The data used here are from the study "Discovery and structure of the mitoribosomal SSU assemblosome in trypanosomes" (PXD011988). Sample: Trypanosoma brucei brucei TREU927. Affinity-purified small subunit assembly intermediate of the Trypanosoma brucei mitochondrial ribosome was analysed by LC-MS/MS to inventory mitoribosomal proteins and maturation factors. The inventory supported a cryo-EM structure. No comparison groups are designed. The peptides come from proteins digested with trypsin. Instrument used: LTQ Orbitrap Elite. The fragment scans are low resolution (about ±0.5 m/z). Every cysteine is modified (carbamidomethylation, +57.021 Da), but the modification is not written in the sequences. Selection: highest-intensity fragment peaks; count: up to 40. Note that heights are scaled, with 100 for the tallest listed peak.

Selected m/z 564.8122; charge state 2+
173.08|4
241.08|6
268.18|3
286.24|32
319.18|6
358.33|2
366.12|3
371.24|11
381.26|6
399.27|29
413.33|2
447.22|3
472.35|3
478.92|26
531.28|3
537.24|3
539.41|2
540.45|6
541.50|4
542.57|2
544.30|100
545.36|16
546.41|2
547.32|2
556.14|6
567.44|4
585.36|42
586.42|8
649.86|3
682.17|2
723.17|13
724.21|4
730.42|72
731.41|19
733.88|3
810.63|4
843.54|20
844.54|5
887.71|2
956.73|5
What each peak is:
mz,ion
319.18,y3
447.22,y5
544.30,y6
730.42,y7
843.54,y8
478.92,y9^2
173.08,b2
286.24,b3
399.27,b4
585.36,b5
810.63,b8
268.18,b3-18
381.26,b4-18
567.44,b5-18
371.24,a4
545.36,y6 isotope
586.42,b5 isotope
731.41,y7 isotope
844.54,y8 isotope
Shortlist:
1. TALLWPGAGSR, probability 0.99
Mods: none
Precursor error: +1.0 ppm
Explained intensity: 84%
Backbone bonds with an ion: 6 of 10
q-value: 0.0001
Neutral mass: 1127.610 Da
Residues the ladder does not order: T1-A2, G7-A8, G9-R11